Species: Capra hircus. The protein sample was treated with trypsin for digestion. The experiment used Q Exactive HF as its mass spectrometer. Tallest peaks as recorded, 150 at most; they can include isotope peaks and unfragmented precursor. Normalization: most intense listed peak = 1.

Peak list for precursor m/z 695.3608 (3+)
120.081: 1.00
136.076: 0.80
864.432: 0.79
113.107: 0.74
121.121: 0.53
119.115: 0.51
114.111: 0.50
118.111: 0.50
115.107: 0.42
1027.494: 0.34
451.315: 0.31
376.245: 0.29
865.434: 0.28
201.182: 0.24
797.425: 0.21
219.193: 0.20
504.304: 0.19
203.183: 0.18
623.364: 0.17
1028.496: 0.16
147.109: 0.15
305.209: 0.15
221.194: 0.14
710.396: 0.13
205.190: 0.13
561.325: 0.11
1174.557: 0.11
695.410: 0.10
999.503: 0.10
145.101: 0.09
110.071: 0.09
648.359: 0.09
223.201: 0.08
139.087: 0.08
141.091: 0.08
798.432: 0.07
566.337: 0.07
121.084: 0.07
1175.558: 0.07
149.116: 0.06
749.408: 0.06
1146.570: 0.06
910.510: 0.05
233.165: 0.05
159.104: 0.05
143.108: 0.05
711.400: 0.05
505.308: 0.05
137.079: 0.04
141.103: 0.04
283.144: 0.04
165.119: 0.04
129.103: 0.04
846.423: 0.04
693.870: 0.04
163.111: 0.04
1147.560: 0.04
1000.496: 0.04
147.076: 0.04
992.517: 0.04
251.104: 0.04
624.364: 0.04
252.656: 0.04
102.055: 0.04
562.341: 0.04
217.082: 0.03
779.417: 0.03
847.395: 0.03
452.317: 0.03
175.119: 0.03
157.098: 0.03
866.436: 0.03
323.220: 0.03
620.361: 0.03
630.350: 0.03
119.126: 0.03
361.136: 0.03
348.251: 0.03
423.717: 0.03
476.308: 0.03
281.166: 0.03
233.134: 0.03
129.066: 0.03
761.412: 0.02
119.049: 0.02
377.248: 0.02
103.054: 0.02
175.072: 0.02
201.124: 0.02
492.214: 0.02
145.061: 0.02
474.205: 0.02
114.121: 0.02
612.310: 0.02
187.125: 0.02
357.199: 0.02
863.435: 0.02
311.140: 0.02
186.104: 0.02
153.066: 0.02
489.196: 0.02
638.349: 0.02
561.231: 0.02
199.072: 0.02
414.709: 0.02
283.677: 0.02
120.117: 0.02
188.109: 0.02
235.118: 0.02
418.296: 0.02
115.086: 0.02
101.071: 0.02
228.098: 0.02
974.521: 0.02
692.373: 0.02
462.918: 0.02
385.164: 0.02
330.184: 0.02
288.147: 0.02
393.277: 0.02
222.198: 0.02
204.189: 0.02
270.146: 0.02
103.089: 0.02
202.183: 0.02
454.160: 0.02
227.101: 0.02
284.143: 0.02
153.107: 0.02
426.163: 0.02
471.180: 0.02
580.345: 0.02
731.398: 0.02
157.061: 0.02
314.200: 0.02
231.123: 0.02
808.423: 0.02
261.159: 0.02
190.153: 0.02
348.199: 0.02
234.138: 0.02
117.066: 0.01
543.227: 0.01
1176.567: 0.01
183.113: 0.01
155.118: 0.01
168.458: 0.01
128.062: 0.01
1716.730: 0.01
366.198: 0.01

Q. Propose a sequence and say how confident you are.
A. [+304.2054]-AQGSTDYFLSSGDK[+304.2054]
Reliability: 99%
Alternative assignments: none found

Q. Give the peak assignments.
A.
imm Q: 101.071
reporter: 113.107
reporter: 114.111
reporter: 114.121
reporter: 115.107
int. GS-28: 117.066
reporter: 118.111
reporter: 119.115
reporter: 120.117
reporter: 121.121
imm Y: 136.076
imm Y iso1: 137.079
int. GS: 145.061
int. LS-18: 183.113
int. TD-18: 199.072
int. LS: 201.124
int. TD: 217.082
int. FL-28: 233.165
int. FL: 261.159
int. YF-28: 283.144
y2^2: 283.677
cleaved tag: 305.209
int. YF: 311.140
a1: 348.251
int. GSTD: 361.136
b1: 376.245
b1 iso1: 377.248
int. DYF: 426.163
y1: 451.315
y1 iso1: 452.317
a2: 476.308
b2: 504.304
b2 iso1: 505.308
b3: 561.325
y2: 566.337
a4: 620.361
y3: 623.364
y3 iso1: 624.364
b4-18: 630.350
b4: 648.359
y4: 710.396
y4 iso1: 711.400
b5-18: 731.398
b5: 749.408
y5-18: 779.417
y5: 797.425
y5 iso1: 798.432
b6-18: 846.423
b6-17: 847.395
b6: 864.432
b6 iso1: 865.434
b6 iso2: 866.436
y6: 910.510
a7: 999.503
b7: 1027.494
b7 iso1: 1028.496
a8: 1146.570
b8: 1174.557
b8 iso1: 1175.558
b8 iso2: 1176.567

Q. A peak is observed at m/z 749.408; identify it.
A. The annotation at m/z 749.408 is b5, which stands for the first 5 residues (AQGST), charge 1+.

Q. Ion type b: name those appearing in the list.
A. b1, b2, b3, b4, b5, b6, b7 and b8.